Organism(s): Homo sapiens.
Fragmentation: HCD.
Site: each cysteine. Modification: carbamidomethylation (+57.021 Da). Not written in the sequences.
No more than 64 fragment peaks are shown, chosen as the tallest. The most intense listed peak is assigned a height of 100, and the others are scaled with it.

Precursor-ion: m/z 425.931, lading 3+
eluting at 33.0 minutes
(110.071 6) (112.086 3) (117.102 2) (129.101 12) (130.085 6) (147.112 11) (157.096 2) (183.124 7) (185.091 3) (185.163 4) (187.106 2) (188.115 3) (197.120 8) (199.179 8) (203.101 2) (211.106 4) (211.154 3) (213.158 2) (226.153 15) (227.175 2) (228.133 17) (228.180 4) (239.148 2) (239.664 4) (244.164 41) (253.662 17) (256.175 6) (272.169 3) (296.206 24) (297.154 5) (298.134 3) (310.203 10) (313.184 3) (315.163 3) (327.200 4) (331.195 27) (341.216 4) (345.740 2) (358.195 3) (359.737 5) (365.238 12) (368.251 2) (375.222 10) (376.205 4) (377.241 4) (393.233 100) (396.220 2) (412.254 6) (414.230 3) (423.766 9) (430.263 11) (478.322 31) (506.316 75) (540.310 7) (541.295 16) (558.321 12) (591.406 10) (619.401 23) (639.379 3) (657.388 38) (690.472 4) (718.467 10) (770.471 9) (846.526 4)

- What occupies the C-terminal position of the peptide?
  K, that is, lysine.

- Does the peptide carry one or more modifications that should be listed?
  No.

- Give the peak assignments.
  {"y1 +K": 147.112, "y2 +P": 244.164, "y3 +S": 331.195, "y4 +V": 430.263, "y5 +Q": 558.321, "y6 +V": 657.388, "y7 +I": 770.471, "b2 +RV": 256.175, "b3 +H": 393.233, "b3^2": 197.120, "b4 +L": 506.316, "b4^2": 253.662, "b5 +I": 619.401, "b5^2": 310.203, "b6 +V": 718.467, "b6^2": 359.737, "b7 +Q": 846.526, "b7^2": 423.766, "y1-18": 129.101, "y1-17": 130.085, "y2-18": 226.153, "y3-18": 313.184, "y3-18^2": 157.096, "y4-18": 412.254, "y5-18": 540.310, "y5-17": 541.295, "y6-18": 639.379, "b2-17": 239.148, "b3-18": 375.222, "b3-17": 376.205, "b3-18^2": 188.115, "a2": 228.180, "a3": 365.238, "a4": 478.322, "a5": 591.406, "a6": 690.472, "int SP": 185.091, "int IV-28": 185.163, "int VS": 187.106, "int LI-28": 199.179, "int IV": 213.158, "int LI": 227.175, "int VQ": 228.133, "int QVS-18": 297.154, "int QVS": 315.163, "int VQV": 327.200, "int IVQ": 341.216, "int VQVS": 414.230, "imm H": 110.071, "imm R-17": 112.086}

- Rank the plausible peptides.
  RVHLIVQVSPK [near certain]

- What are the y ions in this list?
  y1, y2, y3, y4, y5, y6 and y7.